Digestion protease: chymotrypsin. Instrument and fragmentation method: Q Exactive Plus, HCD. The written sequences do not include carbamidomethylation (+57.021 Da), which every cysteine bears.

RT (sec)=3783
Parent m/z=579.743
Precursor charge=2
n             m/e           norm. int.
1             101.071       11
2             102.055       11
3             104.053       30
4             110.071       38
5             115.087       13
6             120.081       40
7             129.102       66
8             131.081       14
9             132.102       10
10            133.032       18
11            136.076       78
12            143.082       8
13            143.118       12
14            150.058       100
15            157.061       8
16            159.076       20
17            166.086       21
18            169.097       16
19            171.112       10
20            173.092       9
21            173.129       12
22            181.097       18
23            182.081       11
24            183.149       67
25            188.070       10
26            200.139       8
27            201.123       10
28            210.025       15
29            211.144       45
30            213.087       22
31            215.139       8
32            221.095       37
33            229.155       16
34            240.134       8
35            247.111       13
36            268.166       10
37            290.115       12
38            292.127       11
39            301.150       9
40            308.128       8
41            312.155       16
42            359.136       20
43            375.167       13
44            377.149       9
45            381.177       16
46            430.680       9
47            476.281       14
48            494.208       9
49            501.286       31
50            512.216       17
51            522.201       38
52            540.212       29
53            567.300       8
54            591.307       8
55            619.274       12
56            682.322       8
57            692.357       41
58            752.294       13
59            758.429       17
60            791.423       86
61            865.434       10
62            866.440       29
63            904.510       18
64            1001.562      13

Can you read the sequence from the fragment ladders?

In neutral form, the 2+ precursor at m/z 579.743 has a mass of 1157.471 Da.

The y-ion series, read from the C-terminus, with a start of 19.018 (water plus a proton):
y1 150.058: +131.040 = M
y2 221.095: +71.037 = A
y3 308.128: +87.033 = S
y ion 619.274: +311.146 = a stretch that the mass alone does not identify
Remainder from the last y ion to MH+: 539.20 = a stretch that the mass alone does not identify

b ladder (N-terminus first), start = proton (1.007):
b2 143.082: +142.075 = maybe A + A
b3 290.115: +147.033 = M(+15.99)
b4 377.149: +87.034 = S
b5 540.212: +163.063 = Y
b7 752.294: +212.082 = a mass that would fit D + P

Across the two ladders, b 752.294 to the complement of y 308.128: 99.06 = V

Sequence with mass gaps: [gap 142.075]M(+15.99)SY[gap 212.082]VSAM.

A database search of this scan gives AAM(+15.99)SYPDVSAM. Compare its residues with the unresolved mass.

142.075 Da is AA, whose residues add up to 142.074.
212.082 Da is PD, whose residues add up to 212.080.
Calculated mass 1157.473 Da; observed 1157.471 Da.

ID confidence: 0.99
Matched peaks: 104.053 is Imm-M; 115.087 is a2+; 136.076 is Imm-Y; 143.082 is b2+; 150.058 is y1+; 221.095 is y2+; 290.115 is b3+; 308.128 is y3+; 312.155 is internal-PDV; 359.136 is b4-H2O+; 377.149 is b4+; 512.216 is a5+; 522.201 is b5-H2O+; 540.212 is b5+; 619.274 is y6+; 752.294 is b7+